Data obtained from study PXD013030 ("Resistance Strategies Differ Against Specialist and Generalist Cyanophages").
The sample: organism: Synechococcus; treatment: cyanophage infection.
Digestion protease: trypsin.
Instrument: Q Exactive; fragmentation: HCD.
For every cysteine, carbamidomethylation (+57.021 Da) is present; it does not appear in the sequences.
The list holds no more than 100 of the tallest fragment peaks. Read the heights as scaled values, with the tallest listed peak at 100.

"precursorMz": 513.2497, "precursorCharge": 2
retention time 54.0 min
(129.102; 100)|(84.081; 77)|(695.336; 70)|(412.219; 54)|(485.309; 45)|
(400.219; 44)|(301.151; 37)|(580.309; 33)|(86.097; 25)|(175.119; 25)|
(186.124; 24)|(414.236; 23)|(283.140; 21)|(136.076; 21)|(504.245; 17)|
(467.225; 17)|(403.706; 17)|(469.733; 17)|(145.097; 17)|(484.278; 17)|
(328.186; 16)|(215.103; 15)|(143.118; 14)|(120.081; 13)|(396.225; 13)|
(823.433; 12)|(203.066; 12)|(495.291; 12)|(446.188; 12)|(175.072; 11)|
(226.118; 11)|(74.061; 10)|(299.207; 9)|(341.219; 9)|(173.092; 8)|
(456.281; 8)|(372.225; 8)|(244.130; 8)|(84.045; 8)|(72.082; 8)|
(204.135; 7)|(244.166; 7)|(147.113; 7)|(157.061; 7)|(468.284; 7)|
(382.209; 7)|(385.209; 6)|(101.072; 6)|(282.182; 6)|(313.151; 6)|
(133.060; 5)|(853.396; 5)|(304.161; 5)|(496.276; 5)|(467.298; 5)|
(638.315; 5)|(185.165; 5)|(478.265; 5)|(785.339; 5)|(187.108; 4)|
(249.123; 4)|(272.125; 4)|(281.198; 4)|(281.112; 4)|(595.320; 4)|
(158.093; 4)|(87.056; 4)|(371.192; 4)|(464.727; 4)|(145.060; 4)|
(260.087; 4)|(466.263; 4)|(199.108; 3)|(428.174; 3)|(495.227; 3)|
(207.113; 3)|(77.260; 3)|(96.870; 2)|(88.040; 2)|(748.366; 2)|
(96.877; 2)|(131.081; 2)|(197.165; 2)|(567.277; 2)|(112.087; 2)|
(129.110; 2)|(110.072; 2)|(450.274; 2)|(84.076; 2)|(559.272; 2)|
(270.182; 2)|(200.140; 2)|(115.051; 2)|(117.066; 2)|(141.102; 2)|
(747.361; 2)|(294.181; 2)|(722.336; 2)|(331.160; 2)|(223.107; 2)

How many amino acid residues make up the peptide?
Its length is 8 residues.

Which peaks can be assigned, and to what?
{"84.081": "imm(K-NH3)", "695.336": "y(5)", "412.219": "y(6)++", "580.309": "y(4)", "86.097": "imm(L/I)", "175.119": "y(1)", "136.076": "imm(Y)", "504.245": "precursor-H2O++", "467.225": "y(3)", "403.706": "y(6)-NH3++", "469.733": "y(7)++", "823.433": "y(6)", "203.066": "b(2)", "446.188": "b(4)", "175.072": "a(2)", "84.045": "imm(E-H2O)", "313.151": "b(3)-H2O", "304.161": "y(2)", "158.093": "y(1)-NH3", "428.174": "b(4)-H2O", "88.040": "imm(D)", "112.087": "imm(R-NH3)", "559.272": "b(5)", "722.336": "b(6)", "331.160": "b(3)"}

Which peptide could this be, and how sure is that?
SDKDLYER
Confidence in the match: 0.99

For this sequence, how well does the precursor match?
Calc. m/z 513.2485, error +2.2 ppm.

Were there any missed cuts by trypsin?
1, on the C-terminal side of K3.

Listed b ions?
b2, b3, b4, b5 and b6.

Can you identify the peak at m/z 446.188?
At m/z 446.188: b(4), corresponding to the first 4 residues (SDKD), charge 1+.